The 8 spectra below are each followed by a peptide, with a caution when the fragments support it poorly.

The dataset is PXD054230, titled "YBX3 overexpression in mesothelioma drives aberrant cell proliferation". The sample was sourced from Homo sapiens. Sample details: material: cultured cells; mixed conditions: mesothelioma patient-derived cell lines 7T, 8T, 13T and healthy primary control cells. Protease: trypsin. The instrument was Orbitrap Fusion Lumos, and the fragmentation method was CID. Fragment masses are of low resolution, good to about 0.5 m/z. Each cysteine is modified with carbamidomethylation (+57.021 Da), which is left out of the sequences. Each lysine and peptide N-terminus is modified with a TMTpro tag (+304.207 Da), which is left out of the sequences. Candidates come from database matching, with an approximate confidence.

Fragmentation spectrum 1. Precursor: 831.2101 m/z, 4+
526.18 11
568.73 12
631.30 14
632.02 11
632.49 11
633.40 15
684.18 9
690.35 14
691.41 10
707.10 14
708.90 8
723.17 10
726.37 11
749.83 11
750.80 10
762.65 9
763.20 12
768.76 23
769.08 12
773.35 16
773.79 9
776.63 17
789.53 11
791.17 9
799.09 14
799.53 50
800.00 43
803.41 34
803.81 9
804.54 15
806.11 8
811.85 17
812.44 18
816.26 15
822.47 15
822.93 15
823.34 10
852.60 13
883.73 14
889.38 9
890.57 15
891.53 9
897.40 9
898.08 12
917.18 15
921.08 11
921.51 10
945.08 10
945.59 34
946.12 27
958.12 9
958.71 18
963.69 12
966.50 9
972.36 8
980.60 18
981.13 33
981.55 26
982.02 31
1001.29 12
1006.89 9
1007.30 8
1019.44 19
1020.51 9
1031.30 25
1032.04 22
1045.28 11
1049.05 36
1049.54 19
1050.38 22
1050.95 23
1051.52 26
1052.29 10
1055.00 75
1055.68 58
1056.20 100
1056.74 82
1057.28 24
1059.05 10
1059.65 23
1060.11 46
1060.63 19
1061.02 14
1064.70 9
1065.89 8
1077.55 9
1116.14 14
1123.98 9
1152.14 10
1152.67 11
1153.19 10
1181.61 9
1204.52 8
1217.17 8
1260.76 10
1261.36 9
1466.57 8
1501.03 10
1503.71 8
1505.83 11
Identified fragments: 883.73 (y2 +KK) | 1031.30 (y10²⁺) | 1060.11 (y11²⁺ +G) | 1123.98 (y12²⁺ +Q) | 1152.14 (y13²⁺ +G) | 633.40 (b3 +QEA) | 690.35 (b4 +G) | 803.41 (b5 +I) | 890.57 (b6 +S) | 1019.44 (b7 +E) | 1204.52 (b9 +GQ) | 631.30 (b10²⁺ +G) | 891.53 (b6+i) | 1020.51 (b7+i)
Possible sequences:
1. QEAGISEGQGTAGEEEEKKK, probability 99%

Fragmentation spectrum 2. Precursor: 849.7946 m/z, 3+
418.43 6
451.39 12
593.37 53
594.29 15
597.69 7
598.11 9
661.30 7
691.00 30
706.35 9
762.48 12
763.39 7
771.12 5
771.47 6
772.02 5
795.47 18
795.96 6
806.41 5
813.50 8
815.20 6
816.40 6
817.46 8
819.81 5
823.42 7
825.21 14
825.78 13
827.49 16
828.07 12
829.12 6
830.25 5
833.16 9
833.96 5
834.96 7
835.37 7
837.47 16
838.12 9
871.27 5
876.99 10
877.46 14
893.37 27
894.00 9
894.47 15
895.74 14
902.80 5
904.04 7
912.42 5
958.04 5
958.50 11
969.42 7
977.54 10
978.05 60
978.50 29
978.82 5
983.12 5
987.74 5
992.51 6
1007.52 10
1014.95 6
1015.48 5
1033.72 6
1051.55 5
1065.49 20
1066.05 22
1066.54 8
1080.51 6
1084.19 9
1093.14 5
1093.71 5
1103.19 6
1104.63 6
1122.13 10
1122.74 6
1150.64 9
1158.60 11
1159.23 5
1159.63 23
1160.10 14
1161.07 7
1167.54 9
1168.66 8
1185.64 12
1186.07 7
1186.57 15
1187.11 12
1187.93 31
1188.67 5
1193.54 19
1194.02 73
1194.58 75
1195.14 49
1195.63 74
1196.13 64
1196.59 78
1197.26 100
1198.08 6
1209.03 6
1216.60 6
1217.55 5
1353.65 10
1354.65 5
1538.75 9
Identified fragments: 593.37 (y5) | 795.47 (y7 +SD) | 1007.52 (y9 +IV) | 1167.54 (y10 +C) | 1353.65 (y12 +GE) | 893.37 (y13²⁺ +K) | 958.04 (y14²⁺ +E) | 1014.95 (y15²⁺ +N) | 1065.49 (y16²⁺ +T) | 418.43 (b1 +I) | 762.48 (b4 +TNE) | 598.11 (b5²⁺ +K) | 691.00 (b7²⁺ +GE) | 771.12 (b8²⁺ +C) | 827.49 (b9²⁺ +I) | 876.99 (b10²⁺ +V) | 978.05 (b12²⁺ +SD) | 1051.55 (b13²⁺ +F) | 1158.60 (b15²⁺ +TI) | 1187.11 (b16²⁺ +G) | 1093.14 (b14-H2O²⁺) | 594.29 (y5+i) | 763.39 (b4+i) | 1168.66 (y10+i) | 1354.65 (y12+i)
Possible sequences:
1. ITNEKGECIVSDFTIGR, probability 99%

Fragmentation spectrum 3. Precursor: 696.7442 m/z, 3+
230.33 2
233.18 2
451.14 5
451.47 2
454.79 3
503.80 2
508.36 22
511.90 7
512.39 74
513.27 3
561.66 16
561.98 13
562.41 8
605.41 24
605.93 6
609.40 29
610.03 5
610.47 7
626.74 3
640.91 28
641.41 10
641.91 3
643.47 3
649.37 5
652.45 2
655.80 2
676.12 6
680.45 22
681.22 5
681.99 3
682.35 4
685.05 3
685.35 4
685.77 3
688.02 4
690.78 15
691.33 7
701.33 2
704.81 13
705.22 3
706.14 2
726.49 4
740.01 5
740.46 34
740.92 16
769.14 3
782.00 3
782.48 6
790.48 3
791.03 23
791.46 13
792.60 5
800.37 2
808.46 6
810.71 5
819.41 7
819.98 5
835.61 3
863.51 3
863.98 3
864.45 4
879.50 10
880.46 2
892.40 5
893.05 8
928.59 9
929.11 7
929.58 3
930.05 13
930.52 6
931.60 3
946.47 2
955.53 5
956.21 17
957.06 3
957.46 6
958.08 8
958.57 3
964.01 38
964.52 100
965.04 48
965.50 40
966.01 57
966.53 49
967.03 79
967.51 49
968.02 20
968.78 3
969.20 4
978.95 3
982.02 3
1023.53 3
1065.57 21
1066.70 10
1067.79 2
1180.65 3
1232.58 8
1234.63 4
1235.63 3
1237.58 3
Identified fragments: 508.36 (y2 +GK) | 609.40 (y3 +T) | 680.45 (y4 +A) | 808.46 (y5 +Q) | 879.50 (y6 +A) | 966.53 (y7 +S) | 1065.57 (y8 +V) | 1180.65 (y9 +D) | 835.61 (y11²⁺ +GK) | 863.98 (y12²⁺ +G) | 1023.53 (b5) | 512.39 (b5²⁺) | 561.66 (b6²⁺ +V) | 605.41 (b7²⁺ +S) | 640.91 (b8²⁺ +A) | 704.81 (b9²⁺ +Q) | 740.46 (b10²⁺ +A) | 791.03 (b11²⁺ +T) | 790.48 (y5-H2O) | 690.78 (parent-H2O³⁺) | 880.46 (y6+i) | 1066.70 (y8+i)
Possible sequences:
1. GGGKDVSAQATGK, probability 99%

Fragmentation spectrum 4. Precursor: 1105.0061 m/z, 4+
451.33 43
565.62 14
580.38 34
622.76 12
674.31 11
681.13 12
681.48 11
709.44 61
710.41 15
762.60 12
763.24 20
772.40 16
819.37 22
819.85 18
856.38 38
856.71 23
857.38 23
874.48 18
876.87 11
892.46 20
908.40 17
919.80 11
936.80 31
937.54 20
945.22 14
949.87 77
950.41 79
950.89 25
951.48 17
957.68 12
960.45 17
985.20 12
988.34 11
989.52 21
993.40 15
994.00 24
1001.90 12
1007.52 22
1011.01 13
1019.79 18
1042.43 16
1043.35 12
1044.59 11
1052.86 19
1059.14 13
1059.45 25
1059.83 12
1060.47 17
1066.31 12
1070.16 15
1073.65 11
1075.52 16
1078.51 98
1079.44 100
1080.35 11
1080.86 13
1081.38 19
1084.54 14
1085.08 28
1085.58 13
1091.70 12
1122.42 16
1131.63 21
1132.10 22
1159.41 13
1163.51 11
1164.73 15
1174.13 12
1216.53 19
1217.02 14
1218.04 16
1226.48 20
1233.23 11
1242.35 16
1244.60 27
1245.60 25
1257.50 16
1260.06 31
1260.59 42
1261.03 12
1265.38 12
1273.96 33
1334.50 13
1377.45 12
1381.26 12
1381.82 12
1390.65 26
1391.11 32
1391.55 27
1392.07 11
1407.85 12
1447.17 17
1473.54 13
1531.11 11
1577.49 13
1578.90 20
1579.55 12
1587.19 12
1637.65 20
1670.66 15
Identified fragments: 451.33 (y1 +K) | 580.38 (y2 +E) | 709.44 (y3 +E) | 856.38 (y4 +F) | 1042.43 (y5 +W) | 1244.60 (y7 +DS) | 1059.14 (y15²⁺) | 1216.53 (y18²⁺ +SLD) | 1260.06 (y19²⁺ +S) | 1391.11 (y21²⁺ +NF) | 1447.17 (y22²⁺ +I) | 892.46 (b5) | 1007.52 (b6 +D) | 1078.51 (b7 +A) | 1587.19 (b26²⁺) | 874.48 (b5-H2O) | 710.41 (y3+i) | 1043.35 (y5+i) | 1245.60 (y7+i)
Possible sequences:
1. SSYSYDAPSDFINFSSLDDEGDTQNIDSWFEEK, probability 99%

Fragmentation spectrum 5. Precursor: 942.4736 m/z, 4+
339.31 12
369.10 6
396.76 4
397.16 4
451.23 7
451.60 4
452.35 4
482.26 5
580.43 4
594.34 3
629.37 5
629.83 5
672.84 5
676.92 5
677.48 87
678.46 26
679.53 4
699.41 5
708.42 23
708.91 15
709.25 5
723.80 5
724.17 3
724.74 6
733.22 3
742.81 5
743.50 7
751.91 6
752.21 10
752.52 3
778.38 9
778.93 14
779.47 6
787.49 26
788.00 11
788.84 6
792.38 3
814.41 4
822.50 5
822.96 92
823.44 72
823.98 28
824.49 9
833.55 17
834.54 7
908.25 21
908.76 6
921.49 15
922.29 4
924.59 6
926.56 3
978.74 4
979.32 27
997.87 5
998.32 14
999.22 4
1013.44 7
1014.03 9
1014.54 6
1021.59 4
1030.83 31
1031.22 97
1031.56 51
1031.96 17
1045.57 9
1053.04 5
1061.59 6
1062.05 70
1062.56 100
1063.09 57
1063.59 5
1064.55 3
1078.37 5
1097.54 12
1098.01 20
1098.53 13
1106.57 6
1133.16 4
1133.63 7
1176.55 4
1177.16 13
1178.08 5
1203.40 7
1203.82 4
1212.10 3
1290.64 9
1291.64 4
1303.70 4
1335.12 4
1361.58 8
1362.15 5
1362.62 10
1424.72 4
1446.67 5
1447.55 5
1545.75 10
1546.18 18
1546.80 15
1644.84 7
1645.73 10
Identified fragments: 451.23 (y1 +K) | 580.43 (y2 +E) | 833.55 (y5 +GVP) | 1045.57 (y7 +PD) | 1303.70 (y9 +EE) | 1062.05 (y16²⁺) | 1098.01 (y17²⁺ +A) | 1133.16 (y18²⁺ +A) | 1176.55 (y19²⁺ +S) | 1212.10 (y20²⁺ +A) | 792.38 (b4) | 921.49 (b5 +E) | 752.21 (b12²⁺) | 787.49 (b13²⁺ +A) | 1644.84 (b14 +A) | 822.96 (b14²⁺) | 908.25 (b23³⁺) | 1098.53 (b7-NH3) | 339.31 (b3²⁺ or y3²⁺) | 677.48 (y3 or b3) | 708.42 (b11²⁺ or y16³⁺) | 1030.83 (b27³⁺ or y27³⁺) | 1545.75 (y27²⁺ or b27²⁺) | 834.54 (y5+i)
Possible sequences:
1. RSEDEPPAASASAAPPPQRDEEEPDGVPEK, probability 99%

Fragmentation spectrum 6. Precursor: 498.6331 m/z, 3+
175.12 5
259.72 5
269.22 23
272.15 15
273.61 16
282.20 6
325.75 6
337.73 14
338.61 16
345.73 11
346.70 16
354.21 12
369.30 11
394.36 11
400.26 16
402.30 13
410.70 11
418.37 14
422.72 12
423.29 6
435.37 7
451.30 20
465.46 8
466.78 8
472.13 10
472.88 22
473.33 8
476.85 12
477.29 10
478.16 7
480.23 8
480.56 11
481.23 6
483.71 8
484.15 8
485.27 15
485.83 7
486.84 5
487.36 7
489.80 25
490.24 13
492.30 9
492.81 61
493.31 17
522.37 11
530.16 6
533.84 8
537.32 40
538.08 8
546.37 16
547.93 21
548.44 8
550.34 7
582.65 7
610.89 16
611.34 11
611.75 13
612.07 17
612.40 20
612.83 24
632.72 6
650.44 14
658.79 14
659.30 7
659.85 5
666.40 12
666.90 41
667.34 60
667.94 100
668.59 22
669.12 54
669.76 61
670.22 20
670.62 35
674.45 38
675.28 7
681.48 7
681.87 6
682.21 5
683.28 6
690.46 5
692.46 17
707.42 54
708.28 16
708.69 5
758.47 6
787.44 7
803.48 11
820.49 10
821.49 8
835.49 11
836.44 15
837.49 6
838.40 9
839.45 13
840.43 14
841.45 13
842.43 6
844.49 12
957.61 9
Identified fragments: 175.12 (y1 +R) | 272.15 (y2 +P) | 400.26 (y3 +Q) | 537.32 (y4 +H) | 269.22 (y4²⁺) | 650.44 (y5 +L) | 325.75 (y5²⁺) | 707.42 (y6 +G) | 354.21 (y6²⁺) | 820.49 (y7 +L) | 410.70 (y7²⁺) | 418.37 (b1 +L) | 546.37 (b2 +Q) | 674.45 (b3 +Q) | 787.44 (b4 +L) | 844.49 (b5 +G) | 422.72 (b5²⁺) | 957.61 (b6 +L) | 547.93 (b7²⁺ +H) | 612.07 (b8²⁺ +Q) | 492.81 (parent-H2O³⁺) | 675.28 (b3+i) | 708.28 (y6+i)
Possible sequences:
1. LQQLGLHQPR, probability 99%

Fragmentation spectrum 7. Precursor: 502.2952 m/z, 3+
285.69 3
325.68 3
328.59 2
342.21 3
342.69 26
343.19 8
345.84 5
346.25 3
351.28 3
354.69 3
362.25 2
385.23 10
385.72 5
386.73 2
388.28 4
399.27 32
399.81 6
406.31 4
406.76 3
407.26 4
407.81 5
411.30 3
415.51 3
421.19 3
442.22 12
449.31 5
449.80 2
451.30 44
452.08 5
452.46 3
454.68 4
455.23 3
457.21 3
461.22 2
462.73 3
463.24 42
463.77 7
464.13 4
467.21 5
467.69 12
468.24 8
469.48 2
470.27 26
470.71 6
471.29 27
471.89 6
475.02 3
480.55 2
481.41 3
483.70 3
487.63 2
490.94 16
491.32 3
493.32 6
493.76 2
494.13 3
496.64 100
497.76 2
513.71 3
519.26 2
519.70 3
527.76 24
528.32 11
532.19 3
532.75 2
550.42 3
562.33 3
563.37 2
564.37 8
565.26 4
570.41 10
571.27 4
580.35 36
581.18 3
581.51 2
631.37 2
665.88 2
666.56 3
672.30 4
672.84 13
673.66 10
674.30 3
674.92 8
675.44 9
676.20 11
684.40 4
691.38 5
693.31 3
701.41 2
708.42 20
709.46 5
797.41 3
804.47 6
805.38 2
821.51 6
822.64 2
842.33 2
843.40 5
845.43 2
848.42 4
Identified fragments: 451.30 (y1 +K) | 580.35 (y2 +E) | 708.42 (y3 +Q) | 821.51 (y4 +L) | 468.24 (y5²⁺ +N) | 442.22 (b1 +H) | 570.41 (b2 +Q) | 684.40 (b3 +N) | 342.69 (b3²⁺) | 797.41 (b4 +L) | 399.27 (b4²⁺) | 463.24 (b5²⁺ +Q) | 527.76 (b6²⁺ +E) | 496.64 (parent-H2O³⁺) | 571.27 (b2+i) | 581.18 (y2+i) | 709.46 (y3+i) | 822.64 (y4+i)
Possible sequences:
1. HQNLQEK, probability 99%

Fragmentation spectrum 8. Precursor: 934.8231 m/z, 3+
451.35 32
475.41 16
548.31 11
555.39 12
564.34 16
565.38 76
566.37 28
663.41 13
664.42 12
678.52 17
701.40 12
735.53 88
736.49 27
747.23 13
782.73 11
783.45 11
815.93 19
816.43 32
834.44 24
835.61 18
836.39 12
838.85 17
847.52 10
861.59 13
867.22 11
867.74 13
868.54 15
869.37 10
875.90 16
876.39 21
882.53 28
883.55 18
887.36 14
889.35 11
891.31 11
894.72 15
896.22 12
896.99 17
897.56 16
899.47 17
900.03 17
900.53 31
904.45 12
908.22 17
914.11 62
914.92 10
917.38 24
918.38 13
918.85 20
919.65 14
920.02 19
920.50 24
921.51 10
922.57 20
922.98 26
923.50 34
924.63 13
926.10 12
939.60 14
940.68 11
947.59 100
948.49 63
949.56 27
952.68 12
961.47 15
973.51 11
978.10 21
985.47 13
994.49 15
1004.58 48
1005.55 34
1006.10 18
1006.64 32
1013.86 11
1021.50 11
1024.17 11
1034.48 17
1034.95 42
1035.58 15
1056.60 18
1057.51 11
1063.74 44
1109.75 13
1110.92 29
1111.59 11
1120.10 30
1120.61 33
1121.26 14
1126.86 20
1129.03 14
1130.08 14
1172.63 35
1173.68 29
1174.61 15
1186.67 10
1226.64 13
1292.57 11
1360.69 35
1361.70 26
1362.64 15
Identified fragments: 451.35 (y1 +K) | 565.38 (y2 +N) | 678.52 (y3 +I) | 735.53 (y4 +G) | 882.53 (y5 +F) | 939.60 (y6 +G) | 1109.75 (y8 +GI) | 815.93 (y13²⁺) | 900.03 (y15²⁺ +PA) | 475.41 (b2 +GI) | 663.41 (b4 +GM) | 834.44 (b6 +GN) | 947.59 (b7 +I) | 1004.58 (b8 +G) | 1172.63 (b10 +PA) | 847.52 (b15²⁺) | 875.90 (b16²⁺ +G) | 1034.95 (b19²⁺ +IGF) | 548.31 (y2-NH3) | 922.57 (y6-NH3) | 923.50 (b17-H2O²⁺) | 566.37 (y2+i) | 736.49 (y4+i) | 883.55 (y5+i) | 948.49 (b7+i) | 1005.55 (b8+i) | 1173.68 (b10+i)
Possible sequences:
1. GIGMGNIGPAGM[+15.9949]GMEGIGFGINK, probability 50%
2. GIGMGNIGPAGMGM[+15.9949]EGIGFGINK, probability 50%
The doubt is over which residue is modified.